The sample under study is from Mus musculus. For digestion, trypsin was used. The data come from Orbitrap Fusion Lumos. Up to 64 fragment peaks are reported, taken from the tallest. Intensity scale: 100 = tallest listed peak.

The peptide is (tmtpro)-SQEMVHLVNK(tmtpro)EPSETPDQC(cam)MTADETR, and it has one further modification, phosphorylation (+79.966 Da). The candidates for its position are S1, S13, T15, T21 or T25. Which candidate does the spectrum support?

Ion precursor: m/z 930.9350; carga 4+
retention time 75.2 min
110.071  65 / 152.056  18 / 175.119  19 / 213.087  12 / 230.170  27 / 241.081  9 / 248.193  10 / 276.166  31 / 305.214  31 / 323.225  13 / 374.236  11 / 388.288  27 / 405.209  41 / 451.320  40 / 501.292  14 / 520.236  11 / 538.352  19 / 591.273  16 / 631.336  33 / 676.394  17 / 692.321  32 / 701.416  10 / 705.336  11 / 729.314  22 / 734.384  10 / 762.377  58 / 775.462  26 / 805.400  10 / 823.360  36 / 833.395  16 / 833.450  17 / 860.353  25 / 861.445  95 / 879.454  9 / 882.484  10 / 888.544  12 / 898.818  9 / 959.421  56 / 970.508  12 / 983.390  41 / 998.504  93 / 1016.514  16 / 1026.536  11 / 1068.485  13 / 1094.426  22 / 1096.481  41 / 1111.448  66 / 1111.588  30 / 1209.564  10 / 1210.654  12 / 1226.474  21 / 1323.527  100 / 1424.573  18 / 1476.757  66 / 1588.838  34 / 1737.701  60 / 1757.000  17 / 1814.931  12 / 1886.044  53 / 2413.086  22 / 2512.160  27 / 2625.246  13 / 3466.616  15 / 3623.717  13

The residue carrying it is S1: (tmtpro)-S(ph)QEMVHLVNK(tmtpro)EPSETPDQC(cam)MTADETR. Take b5 at 959.421, b6 at 1096.481 and y15 at 1737.701: this evidence fits S1 and not S13. b5 at 959.421, b6 at 1096.481 and y15 at 1737.701: consistent with S1, not with T15. Judged by y9 at 1111.448, y11 at 1323.527 and y15 at 1737.701, the fit is to S1 and not to T21.

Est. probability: 99%
Fragment annotation: 1323.527 is y11, 861.445 is b5-H3PO4, 998.504 is b6-H3PO4, 1111.448 is y9, 110.071 is immonium H, 1737.701 is y15, 762.377 is b4-H3PO4, 959.421 is b5, 1886.044 is b11-H3PO4, 405.209 is y3, 1096.481 is b6, 983.390 is y8, 823.360 is y7, 631.336 is b3-H3PO4, 692.321 is y6, 276.166 is y2, 305.214 is whole tag, 1111.588 is b7-H3PO4, 2512.160 is y19, 775.462 is int. VNK(tmtpro)E, 860.353 is b4, 2413.086 is y18, 729.314 is b3, 1094.426 is y9-NH3, 1226.474 is y10, 175.119 is y1, 1424.573 is y12, 1757.000 is b10-H3PO4, 676.394 is int. NK(tmtpro)E, 591.273 is y5, 2625.246 is y20, 1068.485 is a6, 213.087 is int. PD, 1210.654 is b8-H3PO4, 520.236 is y4, 1209.564 is b7